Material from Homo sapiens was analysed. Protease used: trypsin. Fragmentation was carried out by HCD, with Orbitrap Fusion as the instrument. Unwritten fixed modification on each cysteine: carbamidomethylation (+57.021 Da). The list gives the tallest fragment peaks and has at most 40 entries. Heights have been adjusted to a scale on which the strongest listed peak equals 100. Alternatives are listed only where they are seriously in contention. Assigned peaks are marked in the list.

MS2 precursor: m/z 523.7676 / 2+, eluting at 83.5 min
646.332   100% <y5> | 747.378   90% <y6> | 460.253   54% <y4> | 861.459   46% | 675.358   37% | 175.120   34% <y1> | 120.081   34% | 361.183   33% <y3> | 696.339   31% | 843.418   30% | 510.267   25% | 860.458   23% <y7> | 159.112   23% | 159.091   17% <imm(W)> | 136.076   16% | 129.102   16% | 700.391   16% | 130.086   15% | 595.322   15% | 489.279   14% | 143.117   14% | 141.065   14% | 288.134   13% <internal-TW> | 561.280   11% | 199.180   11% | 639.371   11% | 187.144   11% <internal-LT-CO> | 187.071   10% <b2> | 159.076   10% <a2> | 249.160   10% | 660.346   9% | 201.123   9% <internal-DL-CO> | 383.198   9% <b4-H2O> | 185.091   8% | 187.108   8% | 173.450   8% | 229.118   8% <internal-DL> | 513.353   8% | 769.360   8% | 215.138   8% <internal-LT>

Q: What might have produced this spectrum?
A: ADLTWVGER
Match probability: 99%
Other contenders: none close

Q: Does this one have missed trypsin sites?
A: Zero.

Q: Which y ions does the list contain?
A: y1, y3, y4, y5, y6 and y7.

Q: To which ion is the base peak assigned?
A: That peak, m/z 646.332, is y5: the last 5 residues (WVGER), charge 1+.

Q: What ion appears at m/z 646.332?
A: For m/z 646.332, the assignment is y5: the last 5 residues (WVGER), charge 1+.